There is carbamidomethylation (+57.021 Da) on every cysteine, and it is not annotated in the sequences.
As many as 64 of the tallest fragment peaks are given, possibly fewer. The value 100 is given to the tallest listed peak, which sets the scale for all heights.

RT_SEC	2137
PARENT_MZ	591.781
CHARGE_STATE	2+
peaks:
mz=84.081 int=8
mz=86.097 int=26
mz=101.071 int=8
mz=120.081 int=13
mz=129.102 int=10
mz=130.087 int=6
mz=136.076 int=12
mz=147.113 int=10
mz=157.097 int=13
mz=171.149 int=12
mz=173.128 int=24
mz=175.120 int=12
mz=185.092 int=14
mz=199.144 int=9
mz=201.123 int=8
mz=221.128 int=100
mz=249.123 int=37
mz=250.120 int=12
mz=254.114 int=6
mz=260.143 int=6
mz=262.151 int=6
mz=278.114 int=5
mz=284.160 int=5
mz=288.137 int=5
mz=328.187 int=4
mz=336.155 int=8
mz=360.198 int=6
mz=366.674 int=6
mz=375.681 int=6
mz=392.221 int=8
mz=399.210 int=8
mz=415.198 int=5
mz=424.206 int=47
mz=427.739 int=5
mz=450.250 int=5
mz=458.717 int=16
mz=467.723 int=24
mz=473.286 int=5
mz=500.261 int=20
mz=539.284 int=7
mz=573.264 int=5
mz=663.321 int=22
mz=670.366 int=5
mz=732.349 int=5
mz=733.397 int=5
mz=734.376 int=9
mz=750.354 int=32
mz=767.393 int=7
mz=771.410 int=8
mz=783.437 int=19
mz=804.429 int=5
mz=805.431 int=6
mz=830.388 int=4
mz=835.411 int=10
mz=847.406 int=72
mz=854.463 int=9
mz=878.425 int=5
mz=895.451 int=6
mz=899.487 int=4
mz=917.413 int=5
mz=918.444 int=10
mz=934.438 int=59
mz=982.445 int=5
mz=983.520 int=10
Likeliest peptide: SIM(+15.99)TNM(+15.99)LNAR, high
PTMs: oxidation on M3 and oxidation on M6 | Monoisotopic mass: 1181.5533 Da | Share of listed intensity explained: 14% | Backbone bonds with an ion: 5 of 9 | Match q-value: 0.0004 | Source protein: Peptidase, M16 family (PBR_1208, D8DZ96) | Location: 310-319 | Organism: Segatella baroniae | Neutral mass: 1181.547 Da | Stretches of unproven order: S1-I2, T4-M6, N8-A9
Labelled peaks: 86.097 (immonium L/I) | 173.128 (a2) | 175.120 (y1) | 835.411 (y7) | 918.444 (y8-CH4SO) | 771.410 (y7-CH4SO) | 201.123 (b2) | 360.198 (y3) | 473.286 (y4) | 670.366 (y6-CH4SO) | 982.445 (y8) | 284.160 (b3-CH4SO)

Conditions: Sample source (organism): Segatella baroniae B14. Enzymatic digestion was performed using trypsin. These are HCD spectra acquired on Q Exactive HF.